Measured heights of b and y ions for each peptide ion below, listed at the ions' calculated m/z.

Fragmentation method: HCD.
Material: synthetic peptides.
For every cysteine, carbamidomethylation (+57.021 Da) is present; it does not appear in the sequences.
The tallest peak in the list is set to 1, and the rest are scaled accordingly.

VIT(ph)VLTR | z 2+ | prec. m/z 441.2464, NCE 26
175.119=0.12 = y1
213.160=0.66 = b2
244.663=0.01 = y4++
276.167=0.23 = y2
389.251=1.00 = y3
391.712=0.41 = y6++
394.174=0.20 = b3
488.319=0.65 = y4
493.242=0.02 = b4
606.326=0.01 = b5
669.333=0.50 = y5
782.417=0.11 = y6

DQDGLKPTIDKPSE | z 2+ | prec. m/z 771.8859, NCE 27
148.060=0.03 = y1
235.092=0.14 = y2
244.093=0.14 = b2
332.145=1.00 = y3
359.120=0.08 = b3
416.141=0.21 = b4
460.240=0.15 = y4
507.777=0.05 = y9++
529.225=0.25 = b5
575.267=0.08 = y5
592.830=0.17 = y11++
650.343=0.07 = y12++
654.843=0.11 = b12++
657.320=0.06 = b6
688.351=0.03 = y6
698.359=0.08 = b13++
714.372=0.19 = y13++
754.373=0.10 = b7
789.399=0.02 = y7
855.421=0.02 = b8
886.452=0.55 = y8
968.505=0.12 = b9
1014.547=0.14 = y9
1083.532=0.14 = b10
1184.652=0.03 = y11
1211.627=0.39 = b11
1299.679=0.04 = y12

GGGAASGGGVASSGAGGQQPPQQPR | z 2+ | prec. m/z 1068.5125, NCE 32
172.072=0.02 = b3
175.119=0.03 = y1
243.109=0.05 = b4
272.172=0.24 = y2
314.146=0.04 = b5
400.230=0.09 = y3
458.199=0.02 = b7
515.221=0.01 = b8
528.289=0.01 = y4
572.242=0.03 = b9
625.342=0.12 = y5
671.311=0.07 = b10
722.394=1.00 = y6
742.348=0.05 = b11
829.380=0.02 = b12
850.453=0.11 = y7
916.412=0.01 = b13
973.433=0.01 = b14
978.512=0.03 = y8
1035.533=0.05 = y9
1044.470=0.02 = b15
1092.554=0.15 = y10
1101.492=0.02 = b16
1163.592=0.05 = y11
1220.613=0.13 = y12
1286.572=0.01 = b18
1307.645=0.13 = y13
1394.677=0.17 = y14
1414.631=0.03 = b19
1465.714=0.20 = y15
1564.783=0.03 = y16
1621.804=0.03 = y17
1678.826=0.03 = y18
1735.847=0.03 = y19
1822.879=0.02 = y20